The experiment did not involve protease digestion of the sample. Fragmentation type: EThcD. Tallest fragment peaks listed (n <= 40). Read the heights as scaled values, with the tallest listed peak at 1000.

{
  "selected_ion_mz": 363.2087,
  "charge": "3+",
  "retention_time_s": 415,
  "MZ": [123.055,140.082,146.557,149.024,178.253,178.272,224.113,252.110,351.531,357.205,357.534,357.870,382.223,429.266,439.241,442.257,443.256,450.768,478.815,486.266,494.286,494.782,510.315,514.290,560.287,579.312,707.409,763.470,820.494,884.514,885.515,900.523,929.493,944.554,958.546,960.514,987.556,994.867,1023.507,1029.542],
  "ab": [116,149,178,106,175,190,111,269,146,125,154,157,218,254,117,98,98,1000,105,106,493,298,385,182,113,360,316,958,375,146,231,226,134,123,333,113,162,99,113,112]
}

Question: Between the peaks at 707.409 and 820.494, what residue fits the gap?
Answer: The spacing of 113.085 matches leucine or isoleucine (L/I), whose residue mass is 113.084.

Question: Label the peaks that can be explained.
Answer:
* 579.312 = z5
* 707.409 = z6 +K
* 820.494 = z7 +I
* 252.110 = b2 +NH
* 442.257 = b7^2
* 382.223 = c3 +NHI
* 510.315 = c4 +K
* 763.470 = c6 +RP
* 900.523 = c7 +H
* 450.768 = c7^2
* 987.556 = c8 +S
* 494.286 = c8^2
* 224.113 = a2
* 357.205 = p-18^3
* 357.534 = p-17^3
* 357.870 = p-17^3 13C

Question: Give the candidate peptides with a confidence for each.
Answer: NHIKRPHSV [99%]